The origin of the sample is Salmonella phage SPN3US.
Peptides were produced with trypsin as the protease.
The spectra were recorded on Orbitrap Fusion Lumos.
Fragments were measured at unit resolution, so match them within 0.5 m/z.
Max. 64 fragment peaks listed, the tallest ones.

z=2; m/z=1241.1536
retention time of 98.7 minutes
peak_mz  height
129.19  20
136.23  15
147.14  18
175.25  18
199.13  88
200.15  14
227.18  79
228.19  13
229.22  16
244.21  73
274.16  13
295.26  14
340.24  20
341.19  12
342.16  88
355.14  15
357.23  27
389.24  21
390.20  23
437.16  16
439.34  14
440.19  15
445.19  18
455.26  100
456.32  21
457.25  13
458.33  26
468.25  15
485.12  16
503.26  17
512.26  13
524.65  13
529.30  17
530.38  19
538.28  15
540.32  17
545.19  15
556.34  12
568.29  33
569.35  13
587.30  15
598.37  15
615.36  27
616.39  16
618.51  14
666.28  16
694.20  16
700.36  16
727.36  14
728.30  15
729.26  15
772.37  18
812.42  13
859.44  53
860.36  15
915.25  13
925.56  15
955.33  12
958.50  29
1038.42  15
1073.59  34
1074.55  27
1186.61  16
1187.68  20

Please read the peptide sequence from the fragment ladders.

The precursor sits at m/z 1241.1536 with charge 2+, so the neutral mass is 2480.293 Da.

The y ions, taken from the C-terminus, build up from water plus a proton (19.018):
y1 147.14: +128.12 = K/Q
y2 244.21: +97.07 = P
y3 357.23: +113.02 = L/I
y4 458.33: +101.10 = T
y5 529.30: +70.97 = A
y7 772.37: +243.07 = maybe D + K/Q, or E + N, or G + W, or R + S; order not shown
y8 859.44: +87.07 = S
y9 958.50: +99.06 = V
y10 1073.59: +115.09 = D
y11 1186.61: +113.02 = L/I
Step from the final y ion to the whole peptide (MH+): 1294.69 = residues left unassigned

Reading the b ions from the N-terminus, with a proton (1.007) as the start:
b2 227.18: +226.17 = maybe E + P, or L/I + L/I; order not shown
b3 340.24: +113.06 = L/I
b4 455.26: +115.02 = D
b5 568.29: +113.03 = L/I
b6 728.30: +160.01 = C(+57.02)

Between the cleavages of b 728.30 and y 1186.61, by the precursor mass: 567.40 = residues left unassigned

That gives [226.17]LDLC[Carbamidomethyl][567.40]LDVS[243.07]ATLP(K/Q); these steps do not settle the rest. Mass does not tell L from I, so L stands for either.

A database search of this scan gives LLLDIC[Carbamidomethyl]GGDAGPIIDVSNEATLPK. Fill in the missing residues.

The gap of 226.17 is LL, calculated 226.168.
The gap of 567.40 is GGDAGPI, calculated 567.265.
The gap of 243.07 is NE, calculated 243.086.
The peptide's calculated mass is 2480.283 Da.

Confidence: probable
Fragment annotation:
ion	m/z
y1	147.14
a2	199.13
b2	227.18
y2	244.21
b3	340.24
y3	357.23
b4	455.26
b4 iso1	456.32
y4	458.33
y5-NH3	512.26
y5	529.30
a5	540.32
b5	568.29
b5 iso1	569.35
a6	700.36
y14++	727.36
b6	728.30
y7	772.37
y8	859.44
y8 iso1	860.36
y9	958.50
y10	1073.59
y10 iso1	1074.55
y11	1186.61